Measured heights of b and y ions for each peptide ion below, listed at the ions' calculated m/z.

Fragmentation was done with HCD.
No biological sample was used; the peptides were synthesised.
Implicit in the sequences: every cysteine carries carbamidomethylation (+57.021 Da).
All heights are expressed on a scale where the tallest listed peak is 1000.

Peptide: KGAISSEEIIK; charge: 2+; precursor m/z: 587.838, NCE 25
peak 1046.573 / 1000 (y_10), peak 1028.562 / 600 (b_10), peak 989.551 / 150 (y_9), peak 918.514 / 175 (y_8), peak 915.478 / 750 (b_9),
peak 805.430 / 625 (y_7), peak 802.394 / 425 (b_8), peak 718.398 / 150 (y_6), peak 673.352 / 150 (b_7), peak 631.366 / 50 (y_5),
peak 502.324 / 150 (y_4), peak 458.243 / 75 (b_9^2+), peak 457.277 / 75 (b_5), peak 401.701 / 50 (b_8^2+), peak 373.281 / 150 (y_3),
peak 370.245 / 325 (b_4), peak 260.197 / 450 (y_2), peak 257.161 / 100 (b_3), peak 186.124 / 100 (b_2), peak 147.113 / 650 (y_1)

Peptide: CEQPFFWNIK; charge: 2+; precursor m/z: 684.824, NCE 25
peak 1222.535 / 10 (b_9), peak 1208.610 / 10 (y_9), peak 1109.451 / 10 (b_8), peak 1079.567 / 130 (y_8), peak 995.408 / 20 (b_7),
peak 951.509 / 1000 (y_7), peak 854.456 / 70 (y_6), peak 809.329 / 40 (b_6), peak 707.388 / 100 (y_5), peak 662.260 / 20 (b_5),
peak 560.319 / 160 (y_4), peak 540.287 / 40 (y_8^2+), peak 515.192 / 10 (b_4), peak 476.258 / 50 (y_7^2+), peak 427.732 / 20 (y_6^2+),
peak 418.139 / 570 (b_3), peak 374.240 / 90 (y_3), peak 290.081 / 440 (b_2), peak 260.197 / 40 (y_2), peak 147.113 / 60 (y_1)

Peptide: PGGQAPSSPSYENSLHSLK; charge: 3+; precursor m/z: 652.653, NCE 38
peak 1361.670 / 30 (y_12), peak 1274.638 / 320 (y_11), peak 1177.585 / 360 (y_10), peak 1090.553 / 300 (y_9), peak 927.489 / 360 (y_8),
peak 866.400 / 130 (b_10), peak 798.447 / 530 (y_7), peak 773.381 / 100 (y_14^2+), peak 684.404 / 240 (y_6), peak 682.315 / 430 (b_8),
peak 681.338 / 90 (y_12^2+), peak 637.822 / 180 (y_11^2+), peak 597.372 / 160 (y_5), peak 595.283 / 190 (b_7), peak 589.296 / 20 (y_10^2+),
peak 545.780 / 30 (y_9^2+), peak 484.288 / 540 (y_4), peak 411.199 / 1000 (b_5), peak 347.229 / 350 (y_3), peak 340.162 / 710 (b_4),
peak 260.197 / 130 (y_2), peak 242.648 / 20 (y_4^2+), peak 212.103 / 200 (b_3), peak 155.081 / 230 (b_2), peak 147.113 / 360 (y_1)

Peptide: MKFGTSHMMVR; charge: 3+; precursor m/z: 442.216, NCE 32
peak 1065.497 / 100 (y_9), peak 920.412 / 20 (b_8), peak 918.428 / 320 (y_8), peak 861.407 / 140 (y_7), peak 760.359 / 310 (y_6),
peak 673.327 / 280 (y_5), peak 597.300 / 310 (y_10^2+), peak 536.268 / 980 (y_4), peak 533.252 / 1000 (y_9^2+), peak 464.233 / 20 (b_4),
peak 459.718 / 720 (y_8^2+), peak 431.207 / 230 (y_7^2+), peak 407.211 / 110 (b_3), peak 405.228 / 470 (y_3), peak 380.683 / 320 (y_6^2+),
peak 337.167 / 450 (y_5^2+), peak 283.144 / 30 (b_5^2+), peak 274.187 / 670 (y_2), peak 260.143 / 180 (b_2), peak 175.119 / 890 (y_1)

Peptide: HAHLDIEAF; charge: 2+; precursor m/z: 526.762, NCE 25
peak 887.437 / 330 (b_8), peak 816.400 / 520 (b_7), peak 687.357 / 190 (b_6), peak 574.273 / 220 (b_5), peak 479.250 / 20 (y_4),
peak 459.246 / 60 (b_4), peak 444.222 / 900 (b_8^2+), peak 408.704 / 1000 (b_7^2+), peak 366.166 / 40 (y_3), peak 346.162 / 30 (b_3),
peak 344.182 / 200 (b_6^2+), peak 287.640 / 120 (b_5^2+), peak 237.123 / 390 (y_2), peak 209.103 / 10 (b_2), peak 166.086 / 470 (y_1)

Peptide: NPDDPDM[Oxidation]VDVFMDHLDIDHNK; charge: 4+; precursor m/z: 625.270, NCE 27
peak 1114.436 / 10 (b_10), peak 1106.522 / 40 (y_9), peak 1086.472 / 20 (y_18^2+), peak 1028.959 / 10 (y_17^2+), peak 1015.367 / 110 (b_9),
peak 991.496 / 70 (y_8), peak 922.919 / 30 (y_15^2+), peak 900.340 / 30 (b_8), peak 854.437 / 80 (y_7), peak 849.401 / 290 (y_14^2+),
peak 801.272 / 410 (b_7), peak 799.867 / 1000 (y_13^2+), peak 742.354 / 470 (y_12^2+), peak 741.353 / 150 (y_6), peak 692.819 / 700 (y_11^2+),
peak 686.308 / 90 (y_17^3+), peak 654.237 / 770 (b_6), peak 626.326 / 110 (y_5), peak 619.285 / 180 (y_10^2+), peak 615.615 / 30 (y_15^3+),
peak 566.603 / 30 (y_14^3+), peak 553.765 / 70 (y_9^2+), peak 539.210 / 50 (b_5), peak 513.242 / 70 (y_4), peak 496.251 / 90 (y_8^2+),
peak 495.238 / 30 (y_12^3+), peak 462.215 / 30 (y_11^3+), peak 442.157 / 280 (b_4), peak 398.215 / 180 (y_3), peak 313.666 / 20 (y_5^2+),
peak 261.156 / 130 (y_2), peak 212.103 / 50 (b_2), peak 147.113 / 20 (y_1)

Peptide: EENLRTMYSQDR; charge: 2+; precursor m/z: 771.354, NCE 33
peak 1367.590 / 500 (b_11), peak 900.388 / 625 (y_7), peak 799.340 / 250 (y_6), peak 706.833 / 375 (y_11^2+), peak 668.300 / 250 (y_5),
peak 642.321 / 500 (b_5), peak 505.237 / 250 (y_4), peak 373.135 / 125 (b_3), peak 175.119 / 1000 (y_1)

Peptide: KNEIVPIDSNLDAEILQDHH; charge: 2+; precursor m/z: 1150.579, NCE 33
peak 1716.819 / 30 (y_15), peak 1506.682 / 20 (y_13), peak 1391.655 / 80 (y_12), peak 1338.690 / 20 (b_12), peak 1304.623 / 20 (y_11),
peak 1190.580 / 40 (y_10), peak 1110.579 / 20 (b_10), peak 1077.496 / 80 (y_9), peak 996.536 / 10 (b_9), peak 962.469 / 200 (y_8),
peak 909.504 / 80 (b_8), peak 908.447 / 20 (y_16^2+), peak 891.432 / 70 (y_7), peak 858.913 / 50 (y_15^2+), peak 794.477 / 70 (b_7),
peak 762.389 / 140 (y_6), peak 681.393 / 30 (b_6), peak 649.305 / 260 (y_5), peak 612.335 / 20 (b_11^2+), peak 584.340 / 1000 (b_5),
peak 536.221 / 140 (y_4), peak 485.272 / 360 (b_4), peak 408.163 / 140 (y_3), peak 372.188 / 320 (b_3), peak 293.136 / 270 (y_2),
peak 243.145 / 230 (b_2), peak 156.077 / 360 (y_1)

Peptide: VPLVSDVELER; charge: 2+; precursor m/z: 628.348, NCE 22
peak 1156.621 / 30 (y_10), peak 1081.578 / 10 (b_10), peak 1059.568 / 180 (y_9), peak 946.484 / 210 (y_8), peak 847.416 / 370 (y_7),
peak 839.451 / 10 (b_8), peak 760.384 / 60 (y_6), peak 710.408 / 20 (b_7), peak 645.357 / 40 (y_5), peak 611.340 / 40 (b_6),
peak 578.814 / 1000 (y_10^2+), peak 546.288 / 30 (y_4), peak 530.288 / 40 (y_9^2+), peak 496.313 / 30 (b_5), peak 417.246 / 20 (y_3),
peak 409.281 / 150 (b_4), peak 310.213 / 200 (b_3), peak 197.128 / 120 (b_2), peak 175.119 / 20 (y_1)

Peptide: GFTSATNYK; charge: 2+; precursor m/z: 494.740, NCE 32
peak 784.384 / 1000 (y_7), peak 683.336 / 910 (y_6), peak 596.304 / 580 (y_5), peak 525.267 / 350 (y_4), peak 424.219 / 160 (y_3),
peak 392.695 / 30 (y_7^2+), peak 342.172 / 40 (y_6^2+), peak 310.176 / 230 (y_2), peak 306.145 / 130 (b_3), peak 205.097 / 450 (b_2),
peak 147.113 / 140 (y_1)

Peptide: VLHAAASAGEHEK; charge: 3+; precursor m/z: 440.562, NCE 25
peak 970.459 / 50 (y_10), peak 907.463 / 20 (b_10), peak 899.422 / 70 (y_9), peak 828.385 / 60 (y_8), peak 778.421 / 10 (b_9),
peak 757.348 / 130 (y_7), peak 721.399 / 10 (b_8), peak 670.315 / 230 (y_6), peak 650.362 / 160 (b_7), peak 610.805 / 120 (y_12^2+),
peak 599.278 / 590 (y_5), peak 587.286 / 30 (b_12^2+), peak 563.330 / 170 (b_6), peak 554.263 / 1000 (y_11^2+), peak 542.257 / 60 (y_4),
peak 522.765 / 30 (b_11^2+), peak 492.293 / 120 (b_5), peak 485.733 / 190 (y_10^2+), peak 450.215 / 60 (y_9^2+), peak 421.256 / 70 (b_4),
peak 414.696 / 70 (y_8^2+), peak 413.214 / 100 (y_3), peak 379.177 / 160 (y_7^2+), peak 361.203 / 20 (b_8^2+), peak 350.219 / 170 (b_3),
peak 335.661 / 170 (y_6^2+), peak 325.685 / 40 (b_7^2+), peak 300.143 / 150 (y_5^2+), peak 276.155 / 40 (y_2), peak 271.632 / 10 (y_4^2+),
peak 246.650 / 10 (b_5^2+), peak 213.160 / 110 (b_2), peak 207.111 / 30 (y_3^2+), peak 147.113 / 30 (y_1)

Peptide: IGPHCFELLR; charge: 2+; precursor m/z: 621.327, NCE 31
peak 1128.562 / 71 (y_9), peak 1071.540 / 71 (y_8), peak 1067.534 / 36 (b_9), peak 974.488 / 339 (y_7), peak 954.450 / 71 (b_8),
peak 841.366 / 71 (b_7), peak 837.429 / 750 (y_6), peak 677.398 / 250 (y_5), peak 564.785 / 1000 (y_9^2+), peak 536.274 / 911 (y_8^2+),
peak 530.330 / 71 (y_4), peak 487.747 / 804 (y_7^2+), peak 405.224 / 71 (b_4), peak 401.287 / 71 (y_3), peak 288.203 / 36 (y_2),
peak 175.119 / 161 (y_1), peak 171.113 / 18 (b_2)